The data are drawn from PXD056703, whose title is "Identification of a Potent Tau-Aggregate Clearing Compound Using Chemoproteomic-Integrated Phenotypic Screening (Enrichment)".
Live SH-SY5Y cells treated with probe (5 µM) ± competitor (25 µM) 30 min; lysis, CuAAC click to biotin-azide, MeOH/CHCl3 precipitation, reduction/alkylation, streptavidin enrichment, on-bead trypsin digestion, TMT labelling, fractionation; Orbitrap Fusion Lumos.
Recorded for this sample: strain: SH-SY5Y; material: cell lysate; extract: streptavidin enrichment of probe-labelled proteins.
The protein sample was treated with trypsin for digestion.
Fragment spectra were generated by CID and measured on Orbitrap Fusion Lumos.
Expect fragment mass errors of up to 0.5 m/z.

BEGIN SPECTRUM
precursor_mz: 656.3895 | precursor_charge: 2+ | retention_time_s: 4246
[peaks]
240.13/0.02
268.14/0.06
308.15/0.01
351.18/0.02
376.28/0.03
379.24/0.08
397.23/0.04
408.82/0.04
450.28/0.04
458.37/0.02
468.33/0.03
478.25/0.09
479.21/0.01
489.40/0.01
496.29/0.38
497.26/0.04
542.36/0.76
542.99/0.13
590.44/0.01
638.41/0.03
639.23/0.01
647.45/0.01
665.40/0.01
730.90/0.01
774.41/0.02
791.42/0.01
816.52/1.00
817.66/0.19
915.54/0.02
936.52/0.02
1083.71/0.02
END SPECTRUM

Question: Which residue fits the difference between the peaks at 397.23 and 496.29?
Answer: Observed difference: 99.06. Matching residue: valine (V). Residue mass: 99.07.

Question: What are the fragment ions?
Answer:
376.28	y1
489.40	y2
590.44	y3
816.52	y5
408.82	y5²⁺
542.36	y8²⁺
397.23	b4
496.29	b5
936.52	b9
308.15	b3-H2O
379.24	b4-H2O
478.25	b5-H2O
468.33	a5
479.21	b5-H2O isotope
497.26	b5 isotope
817.66	y5 isotope

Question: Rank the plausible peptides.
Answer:
- EVPAVPETLK[TMT6plex] 0.99

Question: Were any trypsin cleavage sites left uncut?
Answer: It has none.

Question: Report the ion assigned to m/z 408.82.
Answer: m/z 408.82 corresponds to y5²⁺, i.e. the last 5 residues (PETLK), charge 2+.